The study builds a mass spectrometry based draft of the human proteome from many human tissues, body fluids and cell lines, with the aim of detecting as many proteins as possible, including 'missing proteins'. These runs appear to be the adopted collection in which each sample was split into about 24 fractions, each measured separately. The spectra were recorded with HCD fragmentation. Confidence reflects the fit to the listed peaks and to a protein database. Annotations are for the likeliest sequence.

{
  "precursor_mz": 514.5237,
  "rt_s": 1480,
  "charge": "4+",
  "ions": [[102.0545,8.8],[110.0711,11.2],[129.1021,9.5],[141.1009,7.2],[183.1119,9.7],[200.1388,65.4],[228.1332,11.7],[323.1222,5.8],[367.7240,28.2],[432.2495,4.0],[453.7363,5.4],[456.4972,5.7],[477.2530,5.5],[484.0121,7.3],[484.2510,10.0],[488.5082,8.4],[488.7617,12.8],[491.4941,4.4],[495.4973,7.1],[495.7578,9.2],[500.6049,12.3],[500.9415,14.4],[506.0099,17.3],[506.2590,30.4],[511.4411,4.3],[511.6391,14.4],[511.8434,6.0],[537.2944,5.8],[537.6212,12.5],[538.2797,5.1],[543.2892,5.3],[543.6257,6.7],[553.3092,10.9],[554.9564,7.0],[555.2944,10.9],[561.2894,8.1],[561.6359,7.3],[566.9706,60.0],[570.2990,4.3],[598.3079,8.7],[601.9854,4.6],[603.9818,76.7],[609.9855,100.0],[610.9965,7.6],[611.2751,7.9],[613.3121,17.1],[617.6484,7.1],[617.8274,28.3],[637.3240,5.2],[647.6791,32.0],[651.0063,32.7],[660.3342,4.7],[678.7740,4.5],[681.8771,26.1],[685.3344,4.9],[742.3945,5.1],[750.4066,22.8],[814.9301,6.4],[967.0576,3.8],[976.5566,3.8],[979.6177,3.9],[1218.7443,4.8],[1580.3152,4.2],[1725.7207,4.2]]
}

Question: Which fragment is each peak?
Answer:
mz,ion
102.0545,imm E
110.0711,imm H
200.1388,a2
228.1332,b2
367.7240,y5^2
432.2495,y6^2
500.6049,y11^3
500.9415,y11^3 M+1
543.2892,y12^3
543.6257,y12^3 M+1
553.3092,y8^2
566.9706,y13^3
609.9855,y14^3
617.8274,y9^2
647.6791,y15^3
681.8771,y10^2
750.4066,y11^2

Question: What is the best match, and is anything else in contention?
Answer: {"NLEAQHKELEEKRRQF": "99%"}

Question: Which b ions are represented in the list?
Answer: b2.

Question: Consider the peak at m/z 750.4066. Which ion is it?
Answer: The signal at m/z 750.4066 corresponds to y11^2, namely the last 11 residues (HKELEEKRRQF), charge 2+.

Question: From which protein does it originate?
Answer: Septin-7 (SEPTIN7, Q16181), residues 389 to 404.

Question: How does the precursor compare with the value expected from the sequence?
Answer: Since the calculated m/z is 514.5237, the error works out to 0.0 ppm.